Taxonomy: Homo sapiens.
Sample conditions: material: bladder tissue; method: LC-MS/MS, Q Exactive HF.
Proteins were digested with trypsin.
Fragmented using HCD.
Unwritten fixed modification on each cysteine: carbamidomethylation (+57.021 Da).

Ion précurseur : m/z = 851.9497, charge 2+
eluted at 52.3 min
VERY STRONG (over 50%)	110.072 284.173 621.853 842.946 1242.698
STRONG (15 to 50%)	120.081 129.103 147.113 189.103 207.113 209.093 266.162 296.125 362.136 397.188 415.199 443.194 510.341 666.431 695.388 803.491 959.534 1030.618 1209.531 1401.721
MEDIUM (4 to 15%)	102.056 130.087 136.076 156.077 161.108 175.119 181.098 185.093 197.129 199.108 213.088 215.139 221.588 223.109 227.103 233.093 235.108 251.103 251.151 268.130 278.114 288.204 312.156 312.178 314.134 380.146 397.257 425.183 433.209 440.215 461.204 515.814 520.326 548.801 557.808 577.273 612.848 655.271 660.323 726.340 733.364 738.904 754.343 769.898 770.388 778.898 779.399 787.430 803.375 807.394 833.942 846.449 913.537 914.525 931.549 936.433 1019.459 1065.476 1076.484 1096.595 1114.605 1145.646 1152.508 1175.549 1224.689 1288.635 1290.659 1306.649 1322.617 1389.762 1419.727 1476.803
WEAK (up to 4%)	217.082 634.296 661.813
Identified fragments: y1 +K at 147.113 | y2 +H at 284.173 | y3 +I at 397.257 | y4 +L at 510.341 | y6 +GV at 666.431 | y7 +H at 803.491 | y8 +Q at 931.549 | y9 +V at 1030.618 | y9²⁺ at 515.814 | y10 +D at 1145.646 | y11 +P at 1242.698 | y11²⁺ at 621.853 | y12 +F at 1389.762 | y12²⁺ at 695.388 | y13 +S at 1476.803 | y13²⁺ at 738.904 | y14²⁺ +P at 787.430 | b2 +EP at 227.103 | b3 +S at 314.134 | b4 +F at 461.204 | b12 at 1306.649 | b13 +I at 1419.727 | b14²⁺ +H at 778.898 | y1-H2O at 129.103 | y1-NH3 at 130.087 | y2-H2O at 266.162 | y8-NH3 at 914.525 | y11-H2O at 1224.689 | y11-H2O²⁺ at 612.848 | b2-H2O at 209.093 | b3-H2O at 296.125 | b4-H2O at 443.194 | b6-H2O at 655.271 | b7-H2O at 754.343 | b9-H2O at 1019.459 | b10-H2O at 1076.484 | b11-H2O at 1175.549 | b12-H2O at 1288.635 | b13-H2O at 1401.721 | b14-H2O²⁺ at 769.898 | b14-NH3²⁺ at 770.388 | a1 at 102.056 | a2 at 199.108 | a4 at 433.209 | precursor-H2O²⁺ at 842.946 | internal PS at 185.093 | internal SF-CO at 207.113 | internal PD at 213.088 | internal SF at 235.108 | internal IH at 251.151 | internal PDV at 312.156 | internal PDVQ at 440.215 | internal PDVQH at 577.273 | internal PDVQHG at 634.296 | immonium H at 110.072 | immonium F at 120.081 | b14²⁺+i at 779.399
Likeliest peptide: EPSFPDVQHGVLIHK (prob. 0.99)
Mods: none
Formula: C78H119N21O22
Monoisotopic mass: 1701.8839 Da
Error: +0.6 ppm
Explained intensity: 70%
Cleavages seen: 13 of 14
Protein match: Serine protease HTRA2, mitochondrial (HTRA2, O43464)
Protein positions: 381-395
Neutral mass: 1701.885 Da
Stretches of unproven order: G10-V11
Probably co-isolated: YSEIGSEEFSNFHR, charge 2, m/z 851.38; its peaks: y1 at 175.119 | b2 at 251.103 | y2 at 312.178 | b3 at 380.146 | y5 at 660.323 | y6 at 807.394 | y7 at 936.433 | y8 at 1065.476 | y9 at 1152.508 | y10 at 1209.531 | y11 at 1322.617